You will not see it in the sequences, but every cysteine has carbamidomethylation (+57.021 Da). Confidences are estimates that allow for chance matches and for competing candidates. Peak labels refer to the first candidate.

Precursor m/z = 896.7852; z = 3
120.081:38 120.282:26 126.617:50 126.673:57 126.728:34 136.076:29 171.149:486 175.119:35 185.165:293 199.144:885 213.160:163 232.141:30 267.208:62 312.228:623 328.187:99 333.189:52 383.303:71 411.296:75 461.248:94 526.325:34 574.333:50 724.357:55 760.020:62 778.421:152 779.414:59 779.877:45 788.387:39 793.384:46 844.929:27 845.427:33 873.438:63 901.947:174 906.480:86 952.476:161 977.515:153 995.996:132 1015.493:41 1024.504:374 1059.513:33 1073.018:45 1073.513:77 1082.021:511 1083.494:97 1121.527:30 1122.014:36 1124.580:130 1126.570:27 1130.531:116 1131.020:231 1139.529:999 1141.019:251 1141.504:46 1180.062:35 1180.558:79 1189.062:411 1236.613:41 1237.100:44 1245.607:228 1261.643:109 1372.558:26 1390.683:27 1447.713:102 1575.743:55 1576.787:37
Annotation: 175.119 = y1 +R, 232.141 = y2 +G, 333.189 = y3 +T, 461.248 = y4 +Q, 574.333 = y5 +I, 778.421 = y7 +GF, 906.480 = y8 +Q, 977.515 = y9 +A, 1124.580 = y10 +F, 1261.643 = y11 +H, 1390.683 = y12 +E, 1447.713 = y13 +G, 724.357 = y13(2+), 788.387 = y14(2+) +Q, 844.929 = y15(2+) +L, 873.438 = y16(2+) +G, 901.947 = y17(2+) +G, 952.476 = y18(2+) +T, 995.996 = y19(2+) +S, 1024.504 = y20(2+) +G, 1082.021 = y21(2+) +N(deam), 1139.529 = y22(2+) +D, 1189.062 = y23(2+) +V, 1245.607 = y24(2+) +L, 199.144 = b2 +VV, 312.228 = b3 +L, 411.296 = b4 +V, 526.325 = b5 +D, 779.877 = y14-17(2+), 1015.493 = y20-18(2+), 1073.018 = y21-18(2+), 1073.513 = y21-17(2+), 1130.531 = y22-18(2+), 1131.020 = y22-17(2+), 1180.062 = y23-18(2+), 1180.558 = y23-17(2+), 1236.613 = y24-18(2+), 1237.100 = y24-17(2+), 171.149 = a2, 383.303 = a4, 185.165 = int. VL-28, 213.160 = int. VL, 328.187 = int. LVD, 120.081 = immonium F, 845.427 = y15(2+) 13C
Proposed sequence: VVLVDN(deam)GSTGGLQGEHFAQGFIQTGR (99%)
Modifications: deamidation on N6
Precursor error: +1.3 ppm
Matched intensity: 88%
Bonds covered: 23 of 25
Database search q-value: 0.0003
Measured neutral mass: 2687.334 Da

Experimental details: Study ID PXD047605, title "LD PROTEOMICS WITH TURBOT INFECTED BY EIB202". The sample analysed here came from Scophthalmus maximus. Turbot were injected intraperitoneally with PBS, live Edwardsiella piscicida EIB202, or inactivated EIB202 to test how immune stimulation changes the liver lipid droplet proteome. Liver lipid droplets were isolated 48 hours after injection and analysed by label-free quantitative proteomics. Recorded for this sample: material: liver lipid droplets; time: 48 hours post-injection; treatment: PBS injection (control). The protein sample was treated with trypsin for digestion. The instrument in this experiment was Q Exactive HF; ions were fragmented by HCD.